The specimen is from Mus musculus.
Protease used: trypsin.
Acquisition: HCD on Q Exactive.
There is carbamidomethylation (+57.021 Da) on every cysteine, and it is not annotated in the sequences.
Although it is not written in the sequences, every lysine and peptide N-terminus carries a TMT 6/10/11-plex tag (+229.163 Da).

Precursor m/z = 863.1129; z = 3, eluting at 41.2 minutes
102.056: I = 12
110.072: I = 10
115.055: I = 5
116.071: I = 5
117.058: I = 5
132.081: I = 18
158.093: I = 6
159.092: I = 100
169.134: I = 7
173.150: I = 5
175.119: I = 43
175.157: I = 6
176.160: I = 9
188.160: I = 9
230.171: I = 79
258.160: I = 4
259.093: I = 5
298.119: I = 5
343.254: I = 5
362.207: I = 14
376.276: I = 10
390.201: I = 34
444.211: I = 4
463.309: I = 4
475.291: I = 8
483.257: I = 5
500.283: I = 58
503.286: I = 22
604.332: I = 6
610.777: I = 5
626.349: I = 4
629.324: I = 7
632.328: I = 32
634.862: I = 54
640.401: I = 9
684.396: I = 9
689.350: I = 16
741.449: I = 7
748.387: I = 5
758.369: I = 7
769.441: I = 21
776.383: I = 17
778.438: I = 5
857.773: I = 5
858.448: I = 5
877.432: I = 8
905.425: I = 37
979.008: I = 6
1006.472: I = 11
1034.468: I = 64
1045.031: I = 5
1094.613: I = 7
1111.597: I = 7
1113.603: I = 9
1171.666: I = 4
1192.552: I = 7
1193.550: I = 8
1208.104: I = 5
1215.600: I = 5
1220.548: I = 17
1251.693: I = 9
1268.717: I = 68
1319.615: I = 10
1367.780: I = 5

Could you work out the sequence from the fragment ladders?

Precursor m/z 863.1129 at 3+ works out to 2586.317 Da neutral mass.

y ladder (C-terminus first), start = water + proton (19.018):
y1 175.119: +156.101 = R
y ion 500.283: +325.164 = unidentified residues
y ion 629.324: +129.041 = E
y ion 1171.666: +542.342 = unidentified residues
y ion 1268.717: +97.051 = P
y ion 1367.780: +99.063 = V
Last y ion to MH+: 1219.54 = unidentified residues

Starting from a proton (1.007), the b series reads from the N-terminus:
b1 390.201: +389.194 = C(+57.02) with the terminal +229.16
b2 503.286: +113.085 = L/I
b3 632.328: +129.042 = E
b4 689.350: +57.022 = G
b5 776.383: +87.033 = S
b6 905.425: +129.042 = E
b7 1034.468: +129.043 = E
b8 1220.548: +186.080 = W
b9 1319.615: +99.067 = V

Sequence with mass gaps: CLEGSEEWVP<gap 542.342>E<gap 325.164>R. Read L as L or I.

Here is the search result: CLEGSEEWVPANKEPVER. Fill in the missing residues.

- ANK(tmt): calculated 542.338, observed 542.342
- PVE: calculated 325.164, observed 325.164
Total: 2586.315 Da calculated, 2586.317 Da from the precursor.

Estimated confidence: confident
Fragment annotation:
mz,ion
175.119,y1
500.283,y4
629.324,y5
1171.666,y8
1268.717,y9
634.862,y9 2+
1367.780,y10
684.396,y10 2+
390.201,b1
503.286,b2
632.328,b3
689.350,b4
776.383,b5
905.425,b6
1034.468,b7
1220.548,b8
1319.615,b9
158.093,y1-NH3
483.257,y4-NH3
1251.693,y9-NH3
626.349,y9-NH3 2+
758.369,b5-H2O
362.207,a1
475.291,a2
604.332,a3
748.387,a5
877.432,a6
1006.472,a7
1192.552,a8
259.093,int EE
640.401,int PANK
769.441,int PANKE
102.056,Imm-E
159.092,Imm-W
230.171,intact tag
1193.550,a8 isotope